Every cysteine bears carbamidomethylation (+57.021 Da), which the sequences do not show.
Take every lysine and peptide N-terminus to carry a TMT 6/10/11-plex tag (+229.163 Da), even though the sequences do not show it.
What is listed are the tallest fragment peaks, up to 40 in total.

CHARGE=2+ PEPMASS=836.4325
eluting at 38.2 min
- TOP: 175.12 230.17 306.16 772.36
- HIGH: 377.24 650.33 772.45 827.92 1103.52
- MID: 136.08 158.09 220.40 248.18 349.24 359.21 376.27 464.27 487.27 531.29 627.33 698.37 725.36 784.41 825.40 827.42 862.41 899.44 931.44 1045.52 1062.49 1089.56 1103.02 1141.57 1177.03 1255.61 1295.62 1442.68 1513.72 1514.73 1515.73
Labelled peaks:
m/z 175.12: y1
m/z 531.29: y4
m/z 1045.52: y9
m/z 1295.62: y11
m/z 377.24: b1
m/z 464.27: b2
m/z 627.33: b3
m/z 698.37: b4
m/z 899.44: b6
m/z 1141.57: b8
m/z 1255.61: b9
m/z 158.09: y1-NH3
m/z 349.24: a1
m/z 827.42: precursor-H2O++
m/z 827.92: precursor-NH3++
m/z 136.08: immonium Y
m/z 230.17: cleaved tag
Possible identities:
1) FSYANSLENIER, probability 0.99
Mass error: +2.2 ppm; Explained intensity: 37%; Cleavages seen: 8 of 11; Observed mass: 1670.850 Da; Residues whose order the peaks leave open: N5-S6, L7-E8, I10-E11

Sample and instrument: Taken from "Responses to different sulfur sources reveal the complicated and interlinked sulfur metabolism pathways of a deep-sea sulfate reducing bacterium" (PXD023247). Sample species: Oceanidesulfovibrio marinus. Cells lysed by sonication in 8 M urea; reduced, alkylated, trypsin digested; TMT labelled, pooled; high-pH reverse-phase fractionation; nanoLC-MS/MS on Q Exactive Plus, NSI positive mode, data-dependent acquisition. Experimental condition: run type: fraction series; strain: CS1; material: cells. Peptides were produced with trypsin as the protease. The peptide ions were fragmented by HCD; the mass spectrometer was Q Exactive Plus.